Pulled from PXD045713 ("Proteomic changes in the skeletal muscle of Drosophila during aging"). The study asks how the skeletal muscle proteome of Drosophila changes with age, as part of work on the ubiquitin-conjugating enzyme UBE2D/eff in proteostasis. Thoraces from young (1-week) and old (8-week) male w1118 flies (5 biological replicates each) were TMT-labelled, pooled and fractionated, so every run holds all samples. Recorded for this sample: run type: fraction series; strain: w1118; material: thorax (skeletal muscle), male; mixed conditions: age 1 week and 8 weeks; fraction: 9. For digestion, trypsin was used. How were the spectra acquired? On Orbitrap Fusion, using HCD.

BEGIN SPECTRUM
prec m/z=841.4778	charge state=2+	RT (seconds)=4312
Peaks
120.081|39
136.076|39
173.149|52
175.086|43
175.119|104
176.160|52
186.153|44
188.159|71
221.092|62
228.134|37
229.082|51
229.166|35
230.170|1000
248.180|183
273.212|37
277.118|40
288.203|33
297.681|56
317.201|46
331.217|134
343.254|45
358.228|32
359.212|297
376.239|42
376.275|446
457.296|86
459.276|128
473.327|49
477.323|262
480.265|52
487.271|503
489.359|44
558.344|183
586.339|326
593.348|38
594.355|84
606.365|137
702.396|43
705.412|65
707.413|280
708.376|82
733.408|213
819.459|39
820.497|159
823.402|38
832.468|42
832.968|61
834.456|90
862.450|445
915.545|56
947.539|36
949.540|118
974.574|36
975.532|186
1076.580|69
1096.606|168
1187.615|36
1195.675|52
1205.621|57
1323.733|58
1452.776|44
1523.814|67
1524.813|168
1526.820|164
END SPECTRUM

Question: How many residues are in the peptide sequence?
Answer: 10 residues long.

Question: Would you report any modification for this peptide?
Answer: Yes. Reportable: a TMT 6/10/11-plex tag on the N-terminus and a TMT 6/10/11-plex tag on K10.

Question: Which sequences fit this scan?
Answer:
  [TMT6plex]-EQVFEITETK[TMT6plex], 99%

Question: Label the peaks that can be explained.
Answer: imm(F) 120.081 | int. QV 228.134 | tag ion 230.170 | int. FE 277.118 | a1 331.217 | b1 359.212 | y1 376.275 | a2 459.276 | y2 477.323 | b2 487.271 | a3 558.344 | b3 586.339 | y3 606.365 | a4 705.412 | y4 707.413 | b4 733.408 | y5 820.497 | precursor-H2O^2+ 832.468 | precursor-H2O^2+ isotope 832.968 | a5 834.456 | b5 862.450 | a6 947.539 | y6 949.540 | b6 975.532 | b7 1076.580 | y7 1096.606 | b8-H2O 1187.615 | y8 1195.675 | b8 1205.621 | y9 1323.733

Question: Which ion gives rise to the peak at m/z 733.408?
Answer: m/z 733.408 is labelled b4, which refers to the first 4 residues (EQVF), charge 1+.

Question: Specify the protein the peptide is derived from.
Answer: Titin (sls, Q9I7U4), residues 13023 to 13032.